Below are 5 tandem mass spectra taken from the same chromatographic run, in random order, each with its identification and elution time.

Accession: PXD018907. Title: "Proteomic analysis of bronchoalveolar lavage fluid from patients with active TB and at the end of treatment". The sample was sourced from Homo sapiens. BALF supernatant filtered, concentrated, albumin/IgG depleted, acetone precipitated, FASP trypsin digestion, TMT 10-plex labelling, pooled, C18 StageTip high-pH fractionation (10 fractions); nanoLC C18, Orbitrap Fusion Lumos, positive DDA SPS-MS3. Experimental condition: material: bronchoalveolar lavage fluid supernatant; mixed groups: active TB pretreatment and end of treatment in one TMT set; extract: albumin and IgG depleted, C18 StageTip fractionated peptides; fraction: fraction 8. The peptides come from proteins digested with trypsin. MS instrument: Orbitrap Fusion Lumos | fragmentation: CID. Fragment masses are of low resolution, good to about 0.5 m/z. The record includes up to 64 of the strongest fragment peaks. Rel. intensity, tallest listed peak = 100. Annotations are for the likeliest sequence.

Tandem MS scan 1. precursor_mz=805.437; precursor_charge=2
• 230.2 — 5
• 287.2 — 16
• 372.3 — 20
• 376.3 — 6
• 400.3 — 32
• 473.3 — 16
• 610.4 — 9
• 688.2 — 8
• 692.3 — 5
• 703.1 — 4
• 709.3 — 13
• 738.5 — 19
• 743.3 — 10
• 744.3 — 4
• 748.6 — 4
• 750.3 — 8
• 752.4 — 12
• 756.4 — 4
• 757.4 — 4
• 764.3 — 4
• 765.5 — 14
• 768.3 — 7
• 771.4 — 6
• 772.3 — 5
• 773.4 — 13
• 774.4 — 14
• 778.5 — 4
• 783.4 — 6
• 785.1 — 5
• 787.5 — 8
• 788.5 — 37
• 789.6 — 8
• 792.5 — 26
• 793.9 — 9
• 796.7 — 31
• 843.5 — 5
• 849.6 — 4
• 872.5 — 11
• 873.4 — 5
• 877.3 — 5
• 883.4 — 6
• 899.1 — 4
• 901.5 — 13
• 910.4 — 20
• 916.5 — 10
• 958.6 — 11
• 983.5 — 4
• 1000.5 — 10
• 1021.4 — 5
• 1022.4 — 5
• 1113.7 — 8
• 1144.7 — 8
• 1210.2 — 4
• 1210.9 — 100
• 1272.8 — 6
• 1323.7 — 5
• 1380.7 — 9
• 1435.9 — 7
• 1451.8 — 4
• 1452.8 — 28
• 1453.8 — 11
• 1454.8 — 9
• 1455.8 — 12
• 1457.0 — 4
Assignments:
- 287.2: b1
- 372.3: a2
- 400.3: b2
- 610.4: b4
- 692.3: y5-17
- 709.3: y5
- 738.5: b5
- 796.7: precursor-18^2
- 872.5: y6
- 873.4: y6 M+1
- 901.5: b6
- 958.6: b7
- 983.5: y7-17
- 1000.5: y7
- 1113.7: y8
- 1144.7: b8
- 1272.8: b9
- 1323.7: y10
- 1435.9: b10
Shortlist: {"(+229.16)-GLPLQYGWQYR": "99%"}
tR = 81.2 min

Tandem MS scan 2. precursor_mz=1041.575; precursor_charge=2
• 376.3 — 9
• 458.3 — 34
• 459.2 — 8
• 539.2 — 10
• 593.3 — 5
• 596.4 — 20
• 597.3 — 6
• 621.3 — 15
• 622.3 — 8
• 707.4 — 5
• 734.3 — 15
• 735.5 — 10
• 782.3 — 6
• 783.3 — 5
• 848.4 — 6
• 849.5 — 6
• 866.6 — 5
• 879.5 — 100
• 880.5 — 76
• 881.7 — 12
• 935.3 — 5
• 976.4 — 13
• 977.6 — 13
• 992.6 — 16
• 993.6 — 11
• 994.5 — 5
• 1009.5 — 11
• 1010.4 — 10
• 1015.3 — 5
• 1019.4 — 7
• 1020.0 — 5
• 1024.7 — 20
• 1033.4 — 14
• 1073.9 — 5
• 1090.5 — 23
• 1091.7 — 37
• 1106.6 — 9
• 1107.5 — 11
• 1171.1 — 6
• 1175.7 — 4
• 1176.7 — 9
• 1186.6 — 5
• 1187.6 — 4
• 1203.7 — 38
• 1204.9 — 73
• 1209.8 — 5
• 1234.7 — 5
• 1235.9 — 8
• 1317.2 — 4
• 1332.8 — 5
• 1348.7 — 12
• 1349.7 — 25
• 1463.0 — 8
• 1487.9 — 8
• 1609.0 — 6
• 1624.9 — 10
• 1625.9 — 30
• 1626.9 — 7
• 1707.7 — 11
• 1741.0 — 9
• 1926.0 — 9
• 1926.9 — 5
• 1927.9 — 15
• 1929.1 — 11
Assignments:
- 376.3: y1
- 458.3: b2
- 459.2: b2 M+1
- 539.2: y2
- 593.3: a3
- 596.4: y3
- 597.3: y3 M+1
- 621.3: b3
- 734.3: b4
- 782.3: y4
- 848.4: b5
- 879.5: y5
- 976.4: b6
- 992.6: y6
- 993.6: y6 M+1
- 1090.5: b7
- 1106.6: y7
- 1175.7: a8
- 1186.6: b8-17
- 1187.6: b8-17 M+1
- 1203.7: b8
- 1234.7: y8
- 1348.7: y9
- 1624.9: y11
Shortlist: {"(+229.16)-IDYINQNLPWGYK(+229.16)": "99%"}
tR = 93.4 min

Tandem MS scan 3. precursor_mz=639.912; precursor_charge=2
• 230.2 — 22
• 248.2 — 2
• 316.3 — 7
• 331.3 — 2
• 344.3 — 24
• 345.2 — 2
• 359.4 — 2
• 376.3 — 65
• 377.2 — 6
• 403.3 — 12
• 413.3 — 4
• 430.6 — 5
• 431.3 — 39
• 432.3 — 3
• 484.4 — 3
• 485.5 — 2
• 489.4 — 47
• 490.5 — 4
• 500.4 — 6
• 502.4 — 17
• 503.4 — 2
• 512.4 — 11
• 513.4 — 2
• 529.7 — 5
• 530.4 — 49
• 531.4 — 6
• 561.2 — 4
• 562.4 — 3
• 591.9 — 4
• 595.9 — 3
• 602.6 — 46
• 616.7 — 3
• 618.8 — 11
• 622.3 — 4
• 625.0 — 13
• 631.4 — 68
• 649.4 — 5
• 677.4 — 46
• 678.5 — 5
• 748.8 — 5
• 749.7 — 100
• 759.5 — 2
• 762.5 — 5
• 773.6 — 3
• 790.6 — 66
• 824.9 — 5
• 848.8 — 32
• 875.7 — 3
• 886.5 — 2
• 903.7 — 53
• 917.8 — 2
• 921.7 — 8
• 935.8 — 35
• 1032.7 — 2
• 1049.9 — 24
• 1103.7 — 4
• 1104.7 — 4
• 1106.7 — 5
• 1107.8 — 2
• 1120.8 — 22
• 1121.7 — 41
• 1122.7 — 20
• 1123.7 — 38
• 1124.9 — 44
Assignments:
- 316.3: a1
- 344.3: b1
- 359.4: y1-17
- 376.3: y1
- 377.2: y1 M+1
- 403.3: a2
- 413.3: b2-18
- 431.3: b2
- 432.3: b2 M+1
- 489.4: y2
- 490.5: y2 M+1
- 502.4: a3
- 512.4: b3-18
- 530.4: b3
- 531.4: b3 M+1
- 602.6: y3
- 631.4: precursor-18^2
- 677.4: b4
- 678.5: b4 M+1
- 749.7: y4
- 762.5: a5
- 773.6: b5-17
- 790.6: b5
- 848.8: y5
- 875.7: a6
- 886.5: b6-17
- 903.7: b6
- 917.8: y6-18
- 935.8: y6
Shortlist: {"(+229.16)-NSVFLIK(+229.16)": "99%"}
tR = 74.8 min

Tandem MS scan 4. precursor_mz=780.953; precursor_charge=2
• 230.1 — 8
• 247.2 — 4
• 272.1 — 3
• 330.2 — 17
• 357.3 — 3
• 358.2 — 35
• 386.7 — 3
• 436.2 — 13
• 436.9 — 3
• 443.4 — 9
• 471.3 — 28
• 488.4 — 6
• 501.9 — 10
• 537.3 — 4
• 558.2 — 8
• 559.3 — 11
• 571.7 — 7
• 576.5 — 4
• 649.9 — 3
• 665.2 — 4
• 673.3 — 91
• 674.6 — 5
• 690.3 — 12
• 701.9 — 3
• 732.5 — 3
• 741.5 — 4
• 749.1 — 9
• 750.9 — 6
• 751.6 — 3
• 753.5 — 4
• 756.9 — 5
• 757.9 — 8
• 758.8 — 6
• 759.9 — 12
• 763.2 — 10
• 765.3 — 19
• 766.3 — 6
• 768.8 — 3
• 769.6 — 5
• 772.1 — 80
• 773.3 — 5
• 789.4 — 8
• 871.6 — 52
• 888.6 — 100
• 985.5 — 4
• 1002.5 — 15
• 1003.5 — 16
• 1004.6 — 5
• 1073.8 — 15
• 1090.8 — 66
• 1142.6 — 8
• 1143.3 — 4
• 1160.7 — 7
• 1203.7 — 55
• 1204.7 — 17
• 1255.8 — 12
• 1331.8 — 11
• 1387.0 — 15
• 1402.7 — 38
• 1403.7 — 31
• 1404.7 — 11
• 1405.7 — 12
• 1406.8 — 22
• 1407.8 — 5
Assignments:
- 330.2: a1
- 358.2: b1
- 443.4: a2
- 471.3: b2
- 488.4: y4
- 558.2: b3
- 559.3: y5
- 673.3: b4
- 690.3: y6
- 772.1: precursor-18^2
- 789.4: y7
- 871.6: b6
- 888.6: y8
- 1002.5: b7
- 1003.5: y9
- 1004.6: y9 M+1
- 1090.8: y10
- 1142.6: b9-18
- 1160.7: b9
- 1203.7: y11
- 1204.7: y11 M+1
- 1255.8: b10-18
- 1387.0: b11
Shortlist: {"(+229.16)-QISDVVMASLLR": "99%"}
tR = 97.5 min

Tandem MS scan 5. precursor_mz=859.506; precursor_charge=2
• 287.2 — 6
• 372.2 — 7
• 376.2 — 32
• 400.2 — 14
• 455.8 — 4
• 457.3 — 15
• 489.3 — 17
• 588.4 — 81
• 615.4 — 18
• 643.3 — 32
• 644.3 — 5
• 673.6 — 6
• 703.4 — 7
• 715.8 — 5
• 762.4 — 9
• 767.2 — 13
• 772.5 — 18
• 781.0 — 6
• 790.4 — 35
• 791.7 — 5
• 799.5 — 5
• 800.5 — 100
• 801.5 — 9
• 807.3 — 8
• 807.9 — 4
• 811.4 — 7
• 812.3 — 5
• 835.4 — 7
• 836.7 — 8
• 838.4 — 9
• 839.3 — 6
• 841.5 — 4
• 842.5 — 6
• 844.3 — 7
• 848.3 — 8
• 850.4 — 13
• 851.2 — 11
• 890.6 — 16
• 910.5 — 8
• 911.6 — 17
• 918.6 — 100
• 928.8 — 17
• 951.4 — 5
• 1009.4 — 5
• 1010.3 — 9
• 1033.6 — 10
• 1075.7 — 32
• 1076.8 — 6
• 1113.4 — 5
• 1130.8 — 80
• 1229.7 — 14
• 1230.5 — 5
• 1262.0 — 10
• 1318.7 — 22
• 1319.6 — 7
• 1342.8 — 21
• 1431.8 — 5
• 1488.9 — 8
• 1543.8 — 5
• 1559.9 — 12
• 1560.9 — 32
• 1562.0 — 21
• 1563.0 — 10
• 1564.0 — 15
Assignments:
- 287.2: b1
- 372.2: a2
- 376.2: y1
- 400.2: b2
- 455.8: y6-18^2
- 457.3: b3
- 489.3: y2
- 588.4: y3
- 615.4: a4
- 643.3: b4
- 644.3: b4 M+1
- 703.4: y4
- 762.4: a5
- 772.5: b5-18
- 790.4: b5
- 800.5: y5
- 801.5: y5 M+1
- 850.4: precursor-18^2
- 911.6: y6-17
- 918.6: b6
- 928.8: y6
- 1075.7: y7
- 1076.8: y7 M+1
- 1113.4: b8-17
- 1229.7: b9
- 1318.7: y9
- 1319.6: y9 M+1
- 1342.8: b10
- 1431.8: y10
Shortlist: {"(+229.16)-GIGWFQPDVLK(+229.16)": "99%"}
tR = 94.7 min